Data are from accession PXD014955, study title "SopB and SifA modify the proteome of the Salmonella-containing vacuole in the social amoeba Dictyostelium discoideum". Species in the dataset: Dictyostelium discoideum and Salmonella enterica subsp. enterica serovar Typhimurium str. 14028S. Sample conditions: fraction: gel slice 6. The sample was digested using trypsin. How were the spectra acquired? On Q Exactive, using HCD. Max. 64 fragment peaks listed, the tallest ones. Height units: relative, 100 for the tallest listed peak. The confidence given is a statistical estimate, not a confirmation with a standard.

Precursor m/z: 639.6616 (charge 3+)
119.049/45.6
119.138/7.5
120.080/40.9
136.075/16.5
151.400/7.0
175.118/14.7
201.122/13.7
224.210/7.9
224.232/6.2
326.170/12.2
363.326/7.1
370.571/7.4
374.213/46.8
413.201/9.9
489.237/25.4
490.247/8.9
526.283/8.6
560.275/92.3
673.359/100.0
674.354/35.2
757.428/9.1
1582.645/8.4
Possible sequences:
  SPLN[Deamidated]LFDTANGLIADAQR 80%
Neutral mass: 1915.963 Da
Annotation:
F immonium 120.080
y1 175.118
internal PLN[Deamidated] 326.170
y3 374.213
b4 413.201
y4 489.237
b5 526.283
y5 560.275